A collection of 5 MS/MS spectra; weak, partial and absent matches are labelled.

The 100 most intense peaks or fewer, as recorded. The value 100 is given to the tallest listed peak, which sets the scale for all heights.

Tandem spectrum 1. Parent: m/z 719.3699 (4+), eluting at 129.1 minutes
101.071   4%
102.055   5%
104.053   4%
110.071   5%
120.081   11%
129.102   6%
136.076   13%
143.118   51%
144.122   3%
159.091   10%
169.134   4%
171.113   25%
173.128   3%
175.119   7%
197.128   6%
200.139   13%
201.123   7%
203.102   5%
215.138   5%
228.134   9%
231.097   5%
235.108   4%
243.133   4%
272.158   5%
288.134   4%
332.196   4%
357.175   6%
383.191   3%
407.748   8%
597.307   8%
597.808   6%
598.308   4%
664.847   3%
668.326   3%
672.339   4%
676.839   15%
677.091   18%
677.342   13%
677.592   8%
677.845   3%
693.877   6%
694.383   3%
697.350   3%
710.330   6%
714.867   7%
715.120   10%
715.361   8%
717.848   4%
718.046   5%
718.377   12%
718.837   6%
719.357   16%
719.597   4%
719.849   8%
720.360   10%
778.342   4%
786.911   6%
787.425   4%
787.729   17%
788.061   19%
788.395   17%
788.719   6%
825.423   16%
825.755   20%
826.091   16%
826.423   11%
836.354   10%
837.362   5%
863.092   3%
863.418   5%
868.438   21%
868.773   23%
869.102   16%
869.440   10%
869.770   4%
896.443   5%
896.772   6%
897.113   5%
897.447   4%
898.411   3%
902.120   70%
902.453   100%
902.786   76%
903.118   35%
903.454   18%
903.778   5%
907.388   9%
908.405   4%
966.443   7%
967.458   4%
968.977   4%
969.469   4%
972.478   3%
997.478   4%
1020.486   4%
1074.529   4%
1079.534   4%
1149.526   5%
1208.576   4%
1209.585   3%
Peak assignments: 175.119 is y1 | 407.748 is y6++ | 693.877 is y11++ | 786.911 is y12++ | 868.438 is y13++ | 1074.529 is y17++ | 787.729 is y19+++ | 825.423 is y20+++ | 902.120 is y22+++ | 676.839 is y22++++ | 171.113 is b2 | 272.158 is b3 | 1208.576 is b21++ | 383.191 is b4-H2O | 143.118 is a2 | 714.867 is prec-H2O++++ | 715.120 is prec-NH3++++ | 173.128 is int(VT-CO) | 201.123 is int(VT) | 203.102 is int(TE-CO) | 215.138 is int(EL-CO) | 231.097 is int(TE) | 243.133 is int(EL) | 101.071 is immonium Q | 102.055 is immonium E | 136.076 is immonium Y | 159.091 is immonium W | 144.122 is a2 isotope | 677.091 is y22++++ isotope | 677.342 is y22++++ 2nd isotope | 677.592 is y22++++ 3rd isotope | 694.383 is y11++ isotope | 788.061 is y19+++ isotope | 788.395 is y19+++ 2nd isotope | 825.755 is y20+++ isotope | 826.091 is y20+++ 2nd isotope | 826.423 is y20+++ 3rd isotope | 902.453 is y22+++ isotope | 902.786 is y22+++ 2nd isotope | 903.118 is y22+++ 3rd isotope
Best match: AVTELGRPDAEYWNSQKDLLEQRR
ID confidence: 0.99
Not ruled out: nothing close
Molecular formula: C124H196N38O41 | Precursor mass error: +2.9 ppm | Matched intensity: 64% | Neutral mass: 2873.450 Da

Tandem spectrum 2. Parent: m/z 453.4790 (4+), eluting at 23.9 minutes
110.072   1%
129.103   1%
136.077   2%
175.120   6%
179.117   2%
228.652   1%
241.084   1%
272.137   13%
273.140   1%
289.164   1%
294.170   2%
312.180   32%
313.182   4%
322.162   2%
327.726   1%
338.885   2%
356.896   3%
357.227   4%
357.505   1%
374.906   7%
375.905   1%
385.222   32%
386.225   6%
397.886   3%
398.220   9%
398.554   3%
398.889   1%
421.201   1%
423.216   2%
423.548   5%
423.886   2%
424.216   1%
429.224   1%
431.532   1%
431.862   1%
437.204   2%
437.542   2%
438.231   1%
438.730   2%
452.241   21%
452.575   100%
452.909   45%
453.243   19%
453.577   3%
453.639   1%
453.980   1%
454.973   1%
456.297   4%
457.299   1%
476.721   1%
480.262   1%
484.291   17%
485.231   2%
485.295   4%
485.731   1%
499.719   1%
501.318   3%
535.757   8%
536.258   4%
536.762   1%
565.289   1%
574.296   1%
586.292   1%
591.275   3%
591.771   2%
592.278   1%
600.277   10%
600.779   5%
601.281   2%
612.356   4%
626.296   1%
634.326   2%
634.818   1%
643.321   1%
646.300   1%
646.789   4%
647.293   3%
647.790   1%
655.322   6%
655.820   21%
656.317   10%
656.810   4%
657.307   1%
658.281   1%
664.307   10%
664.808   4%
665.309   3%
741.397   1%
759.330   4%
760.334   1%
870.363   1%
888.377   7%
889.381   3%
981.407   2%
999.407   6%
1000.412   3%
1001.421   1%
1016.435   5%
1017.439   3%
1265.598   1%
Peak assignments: 175.120 is y1 | 312.180 is y2 | 421.201 is y6++ | 485.231 is y7++ | 535.757 is y8++ | 357.505 is y8+++ | 600.277 is y9++ | 664.307 is y10++ | 272.137 is b2 | 385.222 is b3 | 484.291 is b4 | 612.356 is b5 | 741.397 is b6 | 294.170 is y2-H2O | 476.721 is y7-NH3++ | 591.275 is y9-H2O++ | 357.227 is a3 | 456.297 is a4 | 110.072 is immonium H | 273.140 is b2 isotope | 313.182 is y2 isotope | 386.225 is b3 isotope | 457.299 is a4 isotope | 485.295 is b4 isotope | 485.731 is y7++ isotope | 536.258 is y8++ isotope | 536.762 is y8++ 2nd isotope | 600.779 is y9++ isotope | 601.281 is y9++ 2nd isotope | 664.808 is y10++ isotope | 665.309 is y10++ 2nd isotope
Best match: RDIVQETQREEDHR
ID confidence: 0.99
Not ruled out: nothing close
Molecular formula: C72H119N27O28 | Precursor mass error: +8.3 ppm | Matched intensity: 34% | Protein match: Mitotic interactor and substrate of PLK1 (MISP, Q8IVT2) | Neutral mass: 1809.887 Da

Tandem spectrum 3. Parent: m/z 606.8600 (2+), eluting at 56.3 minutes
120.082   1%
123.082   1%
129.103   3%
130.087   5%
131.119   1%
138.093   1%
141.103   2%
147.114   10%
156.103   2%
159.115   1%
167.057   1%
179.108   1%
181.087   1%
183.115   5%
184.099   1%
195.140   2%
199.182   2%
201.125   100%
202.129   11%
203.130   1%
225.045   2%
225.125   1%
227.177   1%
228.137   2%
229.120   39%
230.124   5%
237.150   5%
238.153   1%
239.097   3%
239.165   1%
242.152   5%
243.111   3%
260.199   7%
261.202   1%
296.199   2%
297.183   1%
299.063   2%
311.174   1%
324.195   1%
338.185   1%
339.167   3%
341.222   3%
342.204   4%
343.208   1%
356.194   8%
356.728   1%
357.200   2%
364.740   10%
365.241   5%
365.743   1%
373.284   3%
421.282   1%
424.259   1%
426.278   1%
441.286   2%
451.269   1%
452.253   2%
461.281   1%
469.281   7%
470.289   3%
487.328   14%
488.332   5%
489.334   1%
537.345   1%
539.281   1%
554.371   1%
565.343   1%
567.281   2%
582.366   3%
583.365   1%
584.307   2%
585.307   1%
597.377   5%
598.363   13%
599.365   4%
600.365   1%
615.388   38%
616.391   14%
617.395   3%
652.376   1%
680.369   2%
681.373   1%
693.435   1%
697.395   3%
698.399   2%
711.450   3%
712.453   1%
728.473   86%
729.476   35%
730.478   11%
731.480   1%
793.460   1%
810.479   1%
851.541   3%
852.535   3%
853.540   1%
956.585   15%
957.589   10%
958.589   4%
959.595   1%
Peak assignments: 147.114 is y1 | 260.199 is y2 | 373.284 is y3 | 487.328 is y4 | 615.388 is y5 | 728.473 is y6 | 364.740 is y6++ | 421.282 is y7++ | 956.585 is y8 | 129.103 is y1-H2O | 130.087 is y1-NH3 | 598.363 is y5-NH3 | 711.450 is y6-NH3 | 199.182 is int(LL-CO) | 201.125 is int(DL-CO) | 227.177 is int(LL) | 228.137 is int(NL) | 229.120 is int(DL) | 242.152 is int(LQ) | 243.111 is int(QN) | 341.222 is int(NLL) | 342.204 is int(DLL) | 356.194 is int(LQN) | 469.281 is int(LLQN) | 202.129 is int(DL-CO) isotope | 203.130 is int(DL-CO) 2nd isotope | 230.124 is int(DL) isotope | 261.202 is y2 isotope | 343.208 is int(DLL) isotope | 357.200 is int(LQN) isotope | 365.241 is y6++ isotope | 365.743 is y6++ 2nd isotope | 488.332 is y4 isotope | 489.334 is y4 2nd isotope | 599.365 is y5-NH3 isotope | 600.365 is y5-NH3 2nd isotope | 616.391 is y5 isotope | 617.395 is y5 2nd isotope | 712.453 is y6-NH3 isotope | 729.476 is y6 isotope | 730.478 is y6 2nd isotope | 731.480 is y6 3rd isotope | 957.589 is y8 isotope | 958.589 is y8 2nd isotope | 959.595 is y8 3rd isotope
Best match: [Carbamyl]-GRDLLQNLLK
ID confidence: 0.99
Not ruled out: nothing close
Molecular formula: C52H93N17O16 | Precursor mass error: +5.6 ppm | Matched intensity: 84% | Protein match: Cyclin-dependent kinase 5 (CDK5, Q00535) | Neutral mass: 1211.705 Da

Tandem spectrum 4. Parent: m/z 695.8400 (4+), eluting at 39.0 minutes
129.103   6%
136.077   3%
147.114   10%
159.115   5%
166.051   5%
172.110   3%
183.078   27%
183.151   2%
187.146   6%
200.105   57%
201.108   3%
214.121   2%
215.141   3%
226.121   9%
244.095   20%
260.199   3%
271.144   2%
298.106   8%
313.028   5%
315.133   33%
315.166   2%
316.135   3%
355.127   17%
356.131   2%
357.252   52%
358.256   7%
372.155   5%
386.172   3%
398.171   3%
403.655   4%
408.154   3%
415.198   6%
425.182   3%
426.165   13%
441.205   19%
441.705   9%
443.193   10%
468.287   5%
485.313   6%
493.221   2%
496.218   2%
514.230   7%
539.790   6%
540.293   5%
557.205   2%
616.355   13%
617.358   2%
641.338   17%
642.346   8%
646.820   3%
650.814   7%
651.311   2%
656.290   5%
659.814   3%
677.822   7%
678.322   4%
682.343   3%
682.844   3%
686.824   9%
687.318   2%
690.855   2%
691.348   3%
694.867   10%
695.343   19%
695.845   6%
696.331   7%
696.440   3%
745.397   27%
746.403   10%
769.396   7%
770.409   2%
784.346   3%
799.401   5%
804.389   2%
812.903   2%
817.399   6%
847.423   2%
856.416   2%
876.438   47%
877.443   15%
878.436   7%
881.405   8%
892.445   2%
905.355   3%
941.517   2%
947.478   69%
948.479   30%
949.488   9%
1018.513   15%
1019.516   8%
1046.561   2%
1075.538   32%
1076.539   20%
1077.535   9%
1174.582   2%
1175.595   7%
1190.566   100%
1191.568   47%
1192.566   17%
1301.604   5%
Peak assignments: 147.114 is y1 | 260.199 is y2 | 357.252 is y3 | 485.313 is y4 | 616.355 is y5 | 745.397 is y6 | 876.438 is y7 | 947.478 is y8 | 244.095 is b3 | 129.103 is y1-H2O | 468.287 is y4-NH3 | 691.348 is prec-H2O++++ | 695.845 is prec++++ | 358.256 is y3 isotope | 617.358 is y5 isotope | 746.403 is y6 isotope | 877.443 is y7 isotope | 948.479 is y8 isotope | 949.488 is y8 2nd isotope
Best match: DGAMESSQTKAKKQ[Deamidated]DGAVAMEMQPLK
ID confidence: 0.50
Not ruled out: DGAMESSQ[Deamidated]TKAKKQDGAVAMEMQPLK (0.25); DGAMESSQTKAKKQDGAVAMEMQPLK picked at isotope +1 (0.15)
Protein match: Plasma membrane calcium-transporting ATPase 3 (ATP2B3, Q16720) | Neutral mass: 2779.331 Da

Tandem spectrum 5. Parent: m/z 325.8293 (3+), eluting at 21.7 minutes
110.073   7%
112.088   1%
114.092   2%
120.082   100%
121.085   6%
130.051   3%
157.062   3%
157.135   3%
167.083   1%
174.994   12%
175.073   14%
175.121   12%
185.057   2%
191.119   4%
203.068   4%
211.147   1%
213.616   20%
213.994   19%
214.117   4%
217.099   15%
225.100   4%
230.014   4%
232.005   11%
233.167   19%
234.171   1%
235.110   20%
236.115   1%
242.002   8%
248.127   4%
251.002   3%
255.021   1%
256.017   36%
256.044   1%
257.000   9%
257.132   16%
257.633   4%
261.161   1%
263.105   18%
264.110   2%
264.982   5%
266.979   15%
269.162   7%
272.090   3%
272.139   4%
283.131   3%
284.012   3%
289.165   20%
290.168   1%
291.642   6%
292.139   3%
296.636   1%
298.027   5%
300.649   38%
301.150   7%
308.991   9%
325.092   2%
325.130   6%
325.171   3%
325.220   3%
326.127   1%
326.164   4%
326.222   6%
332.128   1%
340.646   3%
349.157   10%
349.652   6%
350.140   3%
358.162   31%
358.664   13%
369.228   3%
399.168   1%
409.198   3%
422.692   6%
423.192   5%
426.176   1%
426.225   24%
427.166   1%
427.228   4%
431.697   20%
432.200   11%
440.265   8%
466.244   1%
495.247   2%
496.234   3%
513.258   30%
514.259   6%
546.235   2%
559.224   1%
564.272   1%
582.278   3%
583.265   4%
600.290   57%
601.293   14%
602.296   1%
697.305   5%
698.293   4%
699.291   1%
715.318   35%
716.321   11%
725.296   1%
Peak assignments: 175.121 is y1 | 289.165 is y2 | 426.225 is y3 | 213.616 is y3++ | 513.258 is y4 | 257.132 is y4++ | 600.290 is y5 | 300.649 is y5++ | 715.318 is y6 | 358.162 is y6++ | 431.697 is y7++ | 261.161 is b2 | 272.139 is y2-NH3 | 409.198 is y3-NH3 | 495.247 is y4-H2O | 496.234 is y4-NH3 | 248.127 is y4-H2O++ | 582.278 is y5-H2O | 583.265 is y5-NH3 | 291.642 is y5-H2O++ | 292.139 is y5-NH3++ | 697.305 is y6-H2O | 698.293 is y6-NH3 | 349.157 is y6-H2O++ | 349.652 is y6-NH3++ | 422.692 is y7-H2O++ | 233.167 is a2 | 157.062 is int(SS-H2O) | 175.073 is int(SS) | 185.057 is int(DS-H2O) | 203.068 is int(DS) | 225.100 is int(SH) | 235.110 is int(FD-CO) | 263.105 is int(FD) | 332.128 is int(FDS-H2O) | 350.140 is int(FDS) | 426.176 is int(SSHN) | 110.073 is immonium H | 112.088 is immonium R-NH3 | 120.082 is immonium F | 121.085 is immonium F isotope | 214.117 is y3++ isotope | 234.171 is a2 isotope | 236.115 is int(FD-CO) isotope | 257.633 is y4++ isotope | 264.110 is int(FD) isotope | 290.168 is y2 isotope | 301.150 is y5++ isotope | 358.664 is y6++ isotope | 423.192 is y7-H2O++ isotope | 427.228 is y3 isotope | 432.200 is y7++ isotope | 514.259 is y4 isotope | 601.293 is y5 isotope | 602.296 is y5 2nd isotope | 699.291 is y6-NH3 isotope | 716.321 is y6 isotope
Best match: LFDSSHNR
ID confidence: 0.99
Not ruled out: nothing close
Molecular formula: C41H62N14O14 | Precursor mass error: +9.3 ppm | Matched intensity: 74% | Protein match: Peptidyl-prolyl cis-trans isomerase FKBP9 (FKBP9, O95302) | Neutral mass: 974.466 Da

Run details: The sample derives from Homo sapiens. Acquired with HCD fragmentation.